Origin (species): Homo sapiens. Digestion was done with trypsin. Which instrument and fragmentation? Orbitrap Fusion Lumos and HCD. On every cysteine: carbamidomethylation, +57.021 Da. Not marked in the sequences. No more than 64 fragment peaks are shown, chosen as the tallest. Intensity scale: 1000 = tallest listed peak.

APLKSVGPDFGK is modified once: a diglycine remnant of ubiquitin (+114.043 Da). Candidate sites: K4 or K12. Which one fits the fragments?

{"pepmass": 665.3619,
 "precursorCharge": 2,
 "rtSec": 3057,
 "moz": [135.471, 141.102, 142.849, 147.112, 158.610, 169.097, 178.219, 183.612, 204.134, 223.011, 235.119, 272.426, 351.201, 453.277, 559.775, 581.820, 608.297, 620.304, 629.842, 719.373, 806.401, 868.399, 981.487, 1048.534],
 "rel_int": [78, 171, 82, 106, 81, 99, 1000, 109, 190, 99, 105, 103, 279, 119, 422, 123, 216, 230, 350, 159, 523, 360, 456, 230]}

The peptide is APLK(gg)SVGPDFGK; the site is K4. The observation of y3 at 351.201, y6 at 620.304 and y8 at 806.401 is consistent with K4 and inconsistent with K12.

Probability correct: 99%
Fragment annotation: 806.401 -> y8, 629.842 -> y11 2+, 351.201 -> y3, 620.304 -> y6, 1048.534 -> y9, 204.134 -> y2, 141.102 -> a2, 719.373 -> y7, 453.277 -> int. PLK(gg), 147.112 -> y1, 169.097 -> b2